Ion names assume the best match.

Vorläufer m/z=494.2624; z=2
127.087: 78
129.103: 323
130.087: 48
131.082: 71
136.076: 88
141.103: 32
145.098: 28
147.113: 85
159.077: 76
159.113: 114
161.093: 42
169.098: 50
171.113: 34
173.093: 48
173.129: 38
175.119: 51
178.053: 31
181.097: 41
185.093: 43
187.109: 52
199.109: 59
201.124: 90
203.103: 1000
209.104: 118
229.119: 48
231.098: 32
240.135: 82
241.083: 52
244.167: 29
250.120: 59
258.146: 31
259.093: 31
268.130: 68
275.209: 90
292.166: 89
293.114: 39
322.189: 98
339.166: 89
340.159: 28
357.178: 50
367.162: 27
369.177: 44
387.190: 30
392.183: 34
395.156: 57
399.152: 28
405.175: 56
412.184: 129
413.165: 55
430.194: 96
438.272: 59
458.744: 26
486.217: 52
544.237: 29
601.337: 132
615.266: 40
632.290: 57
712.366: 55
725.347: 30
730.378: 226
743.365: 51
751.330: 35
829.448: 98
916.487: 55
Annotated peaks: y1 (147.113), y2 (275.209), y3 (438.272), y4 (601.337), y5 (730.378), y6 (829.448), y7 (916.487), y7++ (458.744), b2 (159.077), b3 (258.146), b4 (387.190), y1-H2O (129.103), y1-NH3 (130.087), y5-NH3++ (357.178), b3-H2O (240.135), b4-H2O (369.177), a2 (131.082), internal-VQ[Deamidated]Y (392.183), Y immonium (136.076)
Peptide: ASVQ[Deamidated]YYKK
Match confidence: 99%
Lower-ranked matches: none
Formula: C46H70N10O14 | Error: +3.0 ppm | Share of listed intensity explained: 33% | Backbone bonds with an ion: 7 of 7 | Taxon: Homo sapiens | Order taken from the database: none

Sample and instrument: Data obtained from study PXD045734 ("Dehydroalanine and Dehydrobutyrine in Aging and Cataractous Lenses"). The origin of the sample is Homo sapiens. Proteins were digested with trypsin. Recorded with HCD fragmentation (instrument: Q Exactive).